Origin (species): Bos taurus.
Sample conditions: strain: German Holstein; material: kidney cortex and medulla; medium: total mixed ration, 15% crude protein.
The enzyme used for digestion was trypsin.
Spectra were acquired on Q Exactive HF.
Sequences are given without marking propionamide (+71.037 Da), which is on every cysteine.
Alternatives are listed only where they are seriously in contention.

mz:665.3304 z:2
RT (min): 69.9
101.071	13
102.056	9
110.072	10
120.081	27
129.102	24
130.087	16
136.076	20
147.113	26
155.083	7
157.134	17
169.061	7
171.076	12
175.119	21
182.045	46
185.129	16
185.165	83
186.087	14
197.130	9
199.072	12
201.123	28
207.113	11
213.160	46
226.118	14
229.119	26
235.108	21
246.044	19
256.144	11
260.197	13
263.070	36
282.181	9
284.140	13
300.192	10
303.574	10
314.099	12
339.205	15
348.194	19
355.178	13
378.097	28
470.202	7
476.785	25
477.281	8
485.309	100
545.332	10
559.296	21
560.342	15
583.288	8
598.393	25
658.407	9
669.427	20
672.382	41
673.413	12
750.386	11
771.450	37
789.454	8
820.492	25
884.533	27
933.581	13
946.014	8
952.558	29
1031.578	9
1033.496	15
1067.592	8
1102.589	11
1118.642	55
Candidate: DM[Oxidation]DPWALPQLK
Conf.: 99%
Modifications: oxidation on M2 | Chemical formula: C60H92N14O18S | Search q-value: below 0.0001 | Protein's organism: Bos taurus | Neutral mass: 1328.646 Da | Order not shown by the fragments: D1-M2, P4-W5, P8-Q9
Peak annotations: imm(Q) (101.07), y1-18 (129.10), y1-17 (130.09), y1 (147.11), b2-64 (199.07), y2 (260.20), b2 (263.07), internal ALP (282.18), b3-64 (314.10), internal LPQ (339.21), internal PWA (355.18), b3 (378.10), internal DPWA (470.20), y8^2 (476.79), y4 (485.31), y5 (598.39), y6 (669.43), y8 (952.56), y9 (1067.59)
Likely also present: LVSFLVINNVGR, charge 2, m/z 665.90; its peaks: y1 (175.12), b2 (213.16), b3 (300.19), y5 (559.30), b5 (560.34), y6 (672.38), y7 (771.45), y8 (884.53)